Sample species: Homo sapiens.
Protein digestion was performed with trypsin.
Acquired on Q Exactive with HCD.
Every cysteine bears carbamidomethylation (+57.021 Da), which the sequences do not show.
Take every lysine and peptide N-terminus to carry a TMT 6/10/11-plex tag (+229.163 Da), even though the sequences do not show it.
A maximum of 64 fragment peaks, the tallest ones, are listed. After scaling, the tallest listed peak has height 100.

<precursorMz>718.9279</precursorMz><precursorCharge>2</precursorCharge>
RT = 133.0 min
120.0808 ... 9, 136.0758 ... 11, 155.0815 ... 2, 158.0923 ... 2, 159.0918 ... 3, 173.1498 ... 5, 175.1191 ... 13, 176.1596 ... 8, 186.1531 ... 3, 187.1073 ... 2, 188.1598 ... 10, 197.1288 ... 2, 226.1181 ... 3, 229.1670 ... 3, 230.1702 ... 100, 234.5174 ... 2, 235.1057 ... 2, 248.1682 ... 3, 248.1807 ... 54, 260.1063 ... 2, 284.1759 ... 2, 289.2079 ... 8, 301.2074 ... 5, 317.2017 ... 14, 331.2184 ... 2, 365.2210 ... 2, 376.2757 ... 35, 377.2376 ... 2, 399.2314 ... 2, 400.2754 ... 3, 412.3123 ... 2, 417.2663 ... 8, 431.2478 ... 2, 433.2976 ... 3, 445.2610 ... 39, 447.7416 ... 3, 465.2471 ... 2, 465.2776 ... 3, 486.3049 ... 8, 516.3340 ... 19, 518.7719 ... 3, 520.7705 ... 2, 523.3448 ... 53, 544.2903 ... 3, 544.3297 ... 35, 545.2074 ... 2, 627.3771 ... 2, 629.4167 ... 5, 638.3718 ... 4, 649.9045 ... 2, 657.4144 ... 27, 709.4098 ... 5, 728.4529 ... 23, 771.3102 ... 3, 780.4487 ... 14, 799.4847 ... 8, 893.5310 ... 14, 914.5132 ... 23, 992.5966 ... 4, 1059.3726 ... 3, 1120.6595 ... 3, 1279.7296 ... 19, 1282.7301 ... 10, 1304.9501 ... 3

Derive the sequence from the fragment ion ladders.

The precursor at m/z 718.9279, charge 2+, has a neutral mass of 1435.841 Da.

y ladder from the C-terminus, baseline water + proton = 19.018:
y1 376.2757: +357.2579 = K(+229.16)
y2 523.3448: +147.0691 = F
y3 638.3718: +115.0270 = D
y4 709.4098: +71.0380 = A
y5 780.4487: +71.0389 = A
y6 893.5310: +113.0823 = L/I
y7 992.5966: +99.0656 = V
y8 1120.6595: +128.0629 = Q
What is left from the last y ion to MH+: 316.19 = S with the terminal +229.16

Reading from the N-terminal end, the b series starts at a proton (1.007):
b1 317.2017: +316.1944 = S with the terminal +229.16
b2 445.2610: +128.0593 = Q
b3 544.3297: +99.0687 = V
b4 657.4144: +113.0847 = L/I
b5 728.4529: +71.0385 = A
b6 799.4847: +71.0318 = A
b7 914.5132: +115.0285 = D
Delta (MH+ - H2O - last b): 504.32 = possibly F + K(+229.16) (order not shown)

Record: peptide SQVIAADFK, matched; mass 1435.844 Da, calculated. The mass differences alone cannot distinguish L from I.

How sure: 99%
Marked peaks: imm. F (120.0808) | cleaved tag (230.1702) | a1 (289.2079) | b1 (317.2017) | y1 (376.2757) | a2 (417.2663) | b2 (445.2610) | a3 (516.3340) | y2 (523.3448) | b3 (544.3297) | a4 (629.4167) | y3 (638.3718) | b4 (657.4144) | y4 (709.4098) | b5 (728.4529) | y5 (780.4487) | b6 (799.4847) | y6 (893.5310) | b7 (914.5132) | y7 (992.5966) | y8 (1120.6595)